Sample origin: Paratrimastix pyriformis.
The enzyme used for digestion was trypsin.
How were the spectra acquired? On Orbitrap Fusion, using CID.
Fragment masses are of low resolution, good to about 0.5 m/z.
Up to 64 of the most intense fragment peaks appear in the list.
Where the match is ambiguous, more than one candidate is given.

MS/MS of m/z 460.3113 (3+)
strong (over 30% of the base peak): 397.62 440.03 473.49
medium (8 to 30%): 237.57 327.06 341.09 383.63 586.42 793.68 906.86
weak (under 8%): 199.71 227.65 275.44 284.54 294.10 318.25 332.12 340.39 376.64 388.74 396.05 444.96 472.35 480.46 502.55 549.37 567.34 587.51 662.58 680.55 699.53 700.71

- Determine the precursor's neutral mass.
  1377.912 Da, where the mass equals 3 times (m/z − 1.00728).

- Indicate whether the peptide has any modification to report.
  Yes. To be listed: a TMT 6/10/11-plex tag on the N-terminus and a TMT 6/10/11-plex tag on K8.

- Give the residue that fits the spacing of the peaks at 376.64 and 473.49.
  The separation is 96.85, consistent with proline (P) at residue mass 97.05.

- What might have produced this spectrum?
  - (tmt)-IHSILLPK(tmt), confident, 99%

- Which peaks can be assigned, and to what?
  397.62 b(5)^2, 473.49 y(2), 237.57 y(2)^2, 341.09 b(4)^2, 793.68 b(5), 586.42 y(3), 906.86 b(6), 332.12 b(4)-18^2, 680.55 b(4), 376.64 y(1), 699.53 y(4), 294.10 y(3)^2, 444.96 b(6)-18^2, 284.54 b(3)^2, 567.34 b(3), 480.46 b(2), 587.51 y(3)+i, 700.71 y(4)+i

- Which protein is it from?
  Histone H2A (PAPYR_10303, A0ABQ8U8Z0), residues 169 to 176 (other genes whose proteins hold it: 1).

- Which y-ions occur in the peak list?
  y1, y2, y3 and y4.

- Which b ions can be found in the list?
  b2, b3, b4, b5 and b6.